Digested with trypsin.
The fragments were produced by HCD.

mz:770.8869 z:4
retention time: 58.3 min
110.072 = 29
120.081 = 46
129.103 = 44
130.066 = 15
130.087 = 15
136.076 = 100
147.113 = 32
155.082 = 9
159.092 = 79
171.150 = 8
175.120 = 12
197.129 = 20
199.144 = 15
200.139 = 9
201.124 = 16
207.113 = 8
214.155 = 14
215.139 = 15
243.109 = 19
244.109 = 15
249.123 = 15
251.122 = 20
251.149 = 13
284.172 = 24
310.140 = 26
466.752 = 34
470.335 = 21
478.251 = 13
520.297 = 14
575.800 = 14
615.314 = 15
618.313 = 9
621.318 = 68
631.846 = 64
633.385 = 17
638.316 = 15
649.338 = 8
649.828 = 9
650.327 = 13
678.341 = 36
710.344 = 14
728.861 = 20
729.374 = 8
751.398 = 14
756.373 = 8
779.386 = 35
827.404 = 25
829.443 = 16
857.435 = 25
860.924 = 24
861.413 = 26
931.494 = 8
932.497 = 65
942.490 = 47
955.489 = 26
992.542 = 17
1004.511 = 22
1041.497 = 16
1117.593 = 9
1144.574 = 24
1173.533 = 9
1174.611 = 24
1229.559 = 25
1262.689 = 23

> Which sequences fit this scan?
[Gln->pyro-Glu]-QVFKELEFLGWYTTGGPPDPSDIHVHK
Assignment confidence: very high

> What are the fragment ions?
147.113 y1 +K; 284.172 y2 +H; 520.297 y4 +HV; 633.385 y5 +I; 932.497 y8 +PSD; 466.752 y8++; 1144.574 y10 +PD; 621.318 y11++ +P; 649.828 y12++ +G; 678.341 y13++ +G; 728.861 y14++ +T; 779.386 y15++ +T; 860.924 y16++ +Y; 615.314 b5; 857.435 b7 +LE; 1004.511 b8 +F; 1117.593 b9 +L; 1174.611 b10 +G; 129.103 y1-H2O; 130.087 y1-NH3; 829.443 a7; 155.082 GP internal; 244.109 GW internal; 251.149 IH internal; 310.140 PPD internal; 110.072 imm H; 120.081 imm F; 136.076 imm Y; 159.092 imm W; 650.327 y12++ isotope

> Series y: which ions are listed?
y1, y2, y4, y5, y8, y10, y11, y12, y13, y14, y15 and y16.

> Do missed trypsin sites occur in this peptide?
The count is 1, after K4.

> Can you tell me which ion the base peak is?
The identity of the m/z 136.076 peak is imm Y: the immonium ion of tyrosine.

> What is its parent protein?
COP9 signalosome complex subunit 6 (COPS6, Q7L5N1), residues 114 to 140.